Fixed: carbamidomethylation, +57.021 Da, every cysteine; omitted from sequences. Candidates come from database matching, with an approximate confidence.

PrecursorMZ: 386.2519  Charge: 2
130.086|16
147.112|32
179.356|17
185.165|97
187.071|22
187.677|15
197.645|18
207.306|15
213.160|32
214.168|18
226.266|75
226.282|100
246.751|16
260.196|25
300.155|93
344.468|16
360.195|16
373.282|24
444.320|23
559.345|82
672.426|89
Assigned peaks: 147.112 -> y1; 260.196 -> y2; 373.282 -> y3; 444.320 -> y4; 559.345 -> y5; 672.426 -> y6; 213.160 -> b2; 130.086 -> y1-17; 185.165 -> a2; 187.071 -> int(DA); 300.155 -> int(LDA)
Sequences that fit:
#1 VLDALLK 99%
Formula: C36H66N8O10 | Precursor error: -1.2 ppm | Share of listed intensity explained: 64% | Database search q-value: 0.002 | Source protein: Signal recognition particle 54 kDa protein (CHLRE_13g569200v5, A8HS79) | Location: 27-33 | Species: Chlamydomonas reinhardtii | Neutral mass: 770.489 Da | Stretches of unproven order: none

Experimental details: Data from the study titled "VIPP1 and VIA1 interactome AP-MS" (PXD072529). The study's record names Synechocystis sp. PCC 6803 and Chlamydomonas reinhardtii. Experimental condition: extract: co-immunoprecipitation eluate, in-gel trypsin digest. The digesting enzyme was trypsin. Fragmentation was carried out by HCD.